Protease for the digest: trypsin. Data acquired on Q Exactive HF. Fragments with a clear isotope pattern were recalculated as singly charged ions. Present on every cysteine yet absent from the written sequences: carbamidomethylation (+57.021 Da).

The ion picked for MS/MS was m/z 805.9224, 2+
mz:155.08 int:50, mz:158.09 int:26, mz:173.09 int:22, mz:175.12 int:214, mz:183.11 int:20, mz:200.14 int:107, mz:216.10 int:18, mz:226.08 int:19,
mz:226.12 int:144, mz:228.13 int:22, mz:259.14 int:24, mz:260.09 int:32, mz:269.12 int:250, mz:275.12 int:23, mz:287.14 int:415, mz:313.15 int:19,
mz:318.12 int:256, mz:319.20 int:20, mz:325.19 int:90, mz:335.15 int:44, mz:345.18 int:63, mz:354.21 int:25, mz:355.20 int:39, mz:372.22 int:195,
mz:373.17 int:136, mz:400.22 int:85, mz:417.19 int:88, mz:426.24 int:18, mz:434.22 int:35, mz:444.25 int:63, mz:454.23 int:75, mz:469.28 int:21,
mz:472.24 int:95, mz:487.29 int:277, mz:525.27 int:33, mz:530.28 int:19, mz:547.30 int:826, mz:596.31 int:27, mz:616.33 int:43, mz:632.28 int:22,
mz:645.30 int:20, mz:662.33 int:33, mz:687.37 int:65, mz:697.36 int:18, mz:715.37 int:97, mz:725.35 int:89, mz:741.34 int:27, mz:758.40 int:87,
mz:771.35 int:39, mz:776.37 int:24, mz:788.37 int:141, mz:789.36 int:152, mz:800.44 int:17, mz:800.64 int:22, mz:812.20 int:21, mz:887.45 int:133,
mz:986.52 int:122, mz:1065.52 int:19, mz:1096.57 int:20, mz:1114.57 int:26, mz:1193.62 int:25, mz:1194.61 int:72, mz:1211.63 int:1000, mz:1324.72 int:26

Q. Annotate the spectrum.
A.
155.08	b2-H2O
173.09	b2
200.14	y2-H2O
216.10	internal-TN
226.12	internal-PQ
228.13	internal-NI
259.14	a3
269.12	b3-H2O
287.14	b3
319.20	y3
325.19	internal-NIP
372.22	y4-H2O
400.22	b4
426.24	internal-TNIP
454.23	internal-PQVE
469.28	y5-H2O
487.29	y5
525.27	internal-PQVEA
596.31	internal-PQVEAA
616.33	y6
687.37	y7
758.40	y8
887.45	y9
986.52	y10
1096.57	y11-H2O
1114.57	y11
1193.62	y12-H2O
1194.61	y12-NH3
1211.63	y12
1324.72	y13

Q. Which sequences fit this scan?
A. {"ATNIPQVEAAEPATAK": "99%"}

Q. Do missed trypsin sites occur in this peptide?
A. There are none.